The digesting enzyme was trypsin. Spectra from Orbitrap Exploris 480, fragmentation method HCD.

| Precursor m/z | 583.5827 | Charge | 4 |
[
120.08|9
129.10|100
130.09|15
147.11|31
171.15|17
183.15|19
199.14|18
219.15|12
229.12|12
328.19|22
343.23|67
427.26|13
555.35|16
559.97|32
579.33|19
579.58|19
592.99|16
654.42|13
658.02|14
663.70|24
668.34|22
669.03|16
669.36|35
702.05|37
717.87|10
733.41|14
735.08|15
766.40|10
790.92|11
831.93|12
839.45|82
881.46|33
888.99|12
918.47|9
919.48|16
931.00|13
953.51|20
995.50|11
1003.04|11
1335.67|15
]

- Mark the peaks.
  y1	147.11
y3	343.23
y12++	669.36
y13++	733.41
y14++	790.92
y15++	839.45
y15+++	559.97
y16++	888.99
y16+++	592.99
y17++	953.51
y18++	1003.04
y18+++	669.03
y19+++	702.05
y20+++	735.08
b5	555.35
b6	654.42
b18+++	663.70
y1-H2O	129.10
y1-NH3	130.09
parent-NH3++++	579.33
internal VV-CO	171.15
internal VV	199.14
internal VE	229.12
internal VVE	328.19
internal VVVE	427.26
parent-NH3++++ isotope	579.58

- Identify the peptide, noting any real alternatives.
  #1 KVVVEVPDKNGPIVRENDPVK (confidence 99%)

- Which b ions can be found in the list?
  b5, b6 and b18.